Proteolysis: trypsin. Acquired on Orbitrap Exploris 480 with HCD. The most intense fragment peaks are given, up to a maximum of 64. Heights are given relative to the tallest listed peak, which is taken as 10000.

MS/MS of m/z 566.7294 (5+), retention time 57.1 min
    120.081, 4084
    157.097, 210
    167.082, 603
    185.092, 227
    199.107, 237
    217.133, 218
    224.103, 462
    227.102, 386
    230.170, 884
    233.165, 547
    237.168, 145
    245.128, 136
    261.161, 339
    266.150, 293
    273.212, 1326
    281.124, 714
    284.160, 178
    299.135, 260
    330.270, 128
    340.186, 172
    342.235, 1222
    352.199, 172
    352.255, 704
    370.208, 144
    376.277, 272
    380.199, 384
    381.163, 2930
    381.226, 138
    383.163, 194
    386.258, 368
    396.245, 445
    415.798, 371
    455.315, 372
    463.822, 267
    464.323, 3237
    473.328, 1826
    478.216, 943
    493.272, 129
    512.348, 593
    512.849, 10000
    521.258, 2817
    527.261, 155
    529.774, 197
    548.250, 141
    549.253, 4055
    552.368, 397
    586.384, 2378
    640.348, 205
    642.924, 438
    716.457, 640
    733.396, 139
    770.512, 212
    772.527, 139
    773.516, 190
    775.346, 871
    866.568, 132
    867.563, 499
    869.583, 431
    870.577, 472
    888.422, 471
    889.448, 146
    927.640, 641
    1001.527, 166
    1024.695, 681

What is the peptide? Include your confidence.
(+229.16)-C(+47.98)PAPELLGGPSVFLFPPK(+229.16)PK(+229.16)
Assignment confidence: fairly high

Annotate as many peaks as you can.
- imm F, 120.081
- int. PS-CO, 157.097
- int. PS-H2O, 167.082
- int. PS, 185.092
- int. PE-CO, 199.107
- int. FP-CO, 217.133
- int. PE, 227.102
- cleaved tag, 230.170
- int. FL-CO, 233.165
- y2++, 237.168
- int. FP, 245.128
- int. FL, 261.161
- int. PAP, 266.150
- int. PSV, 284.160
- int. GGPS, 299.135
- int. PEL, 340.186
- y5+++, 342.235
- y1+, 376.277
- b1+, 381.163
- y3++, 415.798
- y2-H2O+, 455.315
- y4++, 464.323
- y2+, 473.328
- b2+, 478.216
- y5++, 512.849
- a3+, 521.258
- b3+, 549.253
- int. PPK(+229.16), 552.368
- y6++, 586.384
- y7++, 642.924
- y8++, 716.457
- b5+, 775.346
- y4+, 927.640
- b7+, 1001.527
- y5+, 1024.695

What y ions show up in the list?
y1, y2, y3, y4, y5, y6, y7 and y8.

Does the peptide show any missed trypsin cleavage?
None present.